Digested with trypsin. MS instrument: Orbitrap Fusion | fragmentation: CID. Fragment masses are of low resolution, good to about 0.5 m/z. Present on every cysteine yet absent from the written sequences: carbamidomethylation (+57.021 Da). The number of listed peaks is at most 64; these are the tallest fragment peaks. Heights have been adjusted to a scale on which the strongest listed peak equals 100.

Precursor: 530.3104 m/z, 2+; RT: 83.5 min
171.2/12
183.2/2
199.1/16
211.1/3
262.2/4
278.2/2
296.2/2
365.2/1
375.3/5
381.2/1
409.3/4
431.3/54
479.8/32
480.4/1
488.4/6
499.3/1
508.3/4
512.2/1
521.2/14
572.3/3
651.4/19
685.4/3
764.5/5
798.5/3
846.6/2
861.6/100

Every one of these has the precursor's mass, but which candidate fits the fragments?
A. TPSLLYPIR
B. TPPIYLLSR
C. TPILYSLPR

Candidate B.

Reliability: 99%
Explained peaks:
  262.2 y2
  375.3 y3
  488.4 y4
  651.4 y5
  764.5 y6
  861.6 y7
  431.3 y7++
  479.8 y8++
  199.1 b2
  296.2 b3
  409.3 b4
  572.3 b5
  685.4 b6
  798.5 b7
  278.2 b3-H2O
  171.2 a2
  521.2 parent-H2O++